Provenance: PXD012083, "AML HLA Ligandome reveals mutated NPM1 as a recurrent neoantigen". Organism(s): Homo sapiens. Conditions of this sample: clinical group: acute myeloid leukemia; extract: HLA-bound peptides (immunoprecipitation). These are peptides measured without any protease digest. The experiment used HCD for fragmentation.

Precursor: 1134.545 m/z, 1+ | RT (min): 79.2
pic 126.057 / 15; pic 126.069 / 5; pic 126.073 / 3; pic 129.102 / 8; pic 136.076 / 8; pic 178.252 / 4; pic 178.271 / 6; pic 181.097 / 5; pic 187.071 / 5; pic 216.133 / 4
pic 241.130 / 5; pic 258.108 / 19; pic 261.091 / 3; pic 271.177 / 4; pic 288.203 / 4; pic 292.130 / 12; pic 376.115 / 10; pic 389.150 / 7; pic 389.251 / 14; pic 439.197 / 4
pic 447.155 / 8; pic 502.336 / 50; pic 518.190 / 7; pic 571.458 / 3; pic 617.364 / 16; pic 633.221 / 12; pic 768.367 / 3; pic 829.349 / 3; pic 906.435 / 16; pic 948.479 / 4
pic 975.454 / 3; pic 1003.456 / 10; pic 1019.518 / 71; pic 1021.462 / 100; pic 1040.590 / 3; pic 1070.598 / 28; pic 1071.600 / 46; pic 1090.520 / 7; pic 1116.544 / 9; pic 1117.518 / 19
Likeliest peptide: DAAMEDLTRL (firm)
Chemical formula: C46H79N13O18S | Calculated monoisotopic mass: 1133.5387 Da | Explained intensity: 48% | Bond coverage: 9 of 9 | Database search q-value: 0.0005 | Protein: Eukaryotic translation initiation factor 3 subunit E (EIF3E, P60228) | Neutral mass: 1133.538 Da
Marked peaks:
1019.518  y9
502.336  y4
258.108  b3
1117.518  precursor-NH3
617.364  y5
389.251  y3
633.221  b6
1003.456  b9
376.115  internal-MED
1116.544  precursor-H2O
447.155  internal-AMED
518.190  b5
389.150  b4
187.071  b2
288.203  y2
948.479  y8
975.454  a9
261.091  internal-ME
829.349  b8-H2O